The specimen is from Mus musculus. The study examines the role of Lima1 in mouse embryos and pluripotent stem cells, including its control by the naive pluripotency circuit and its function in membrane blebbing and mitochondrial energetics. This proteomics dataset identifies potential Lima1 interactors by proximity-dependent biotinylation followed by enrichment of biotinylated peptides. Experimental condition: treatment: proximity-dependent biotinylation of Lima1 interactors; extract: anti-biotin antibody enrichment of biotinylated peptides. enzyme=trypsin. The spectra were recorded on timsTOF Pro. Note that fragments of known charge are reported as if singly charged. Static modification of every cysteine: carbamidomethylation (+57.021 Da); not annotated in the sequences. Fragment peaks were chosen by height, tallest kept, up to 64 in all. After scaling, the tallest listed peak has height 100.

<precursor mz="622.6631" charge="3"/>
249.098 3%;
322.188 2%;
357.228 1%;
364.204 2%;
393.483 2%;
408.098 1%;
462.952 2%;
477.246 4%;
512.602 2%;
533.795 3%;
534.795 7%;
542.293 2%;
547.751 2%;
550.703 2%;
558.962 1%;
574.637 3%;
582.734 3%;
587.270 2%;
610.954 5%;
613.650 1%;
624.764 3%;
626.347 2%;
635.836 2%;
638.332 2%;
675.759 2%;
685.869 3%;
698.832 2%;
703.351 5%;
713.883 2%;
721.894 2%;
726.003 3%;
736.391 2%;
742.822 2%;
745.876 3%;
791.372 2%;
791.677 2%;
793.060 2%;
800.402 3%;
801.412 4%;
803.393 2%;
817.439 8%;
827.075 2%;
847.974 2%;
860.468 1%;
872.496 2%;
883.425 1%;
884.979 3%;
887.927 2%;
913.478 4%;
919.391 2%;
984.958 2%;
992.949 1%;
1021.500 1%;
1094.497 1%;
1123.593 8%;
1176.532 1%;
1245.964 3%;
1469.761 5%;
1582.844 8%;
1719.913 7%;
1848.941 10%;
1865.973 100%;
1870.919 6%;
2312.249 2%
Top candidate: YSRPAQLHIGFQALHQ
How sure: 0.99
Modified residues: none | Monoisotopic mass: 1864.9696 Da | Error: -1.2 ppm | Explained intensity: 55% | Protein match: Ubiquitin-like modifier-activating enzyme 1 (Uba1, Q02053) | Species: Mus musculus | Measured neutral mass: 1864.967 Da
Matched peaks:
y7: 800.402
y8: 913.478
b6: 703.351
b8²⁺: 477.246
b9²⁺: 533.795
b10: 1123.593
b11²⁺: 635.836
b13: 1469.761
b14: 1582.844
b15: 1719.913
b15²⁺: 860.468
y13-NH3²⁺: 721.894
parent: 1865.973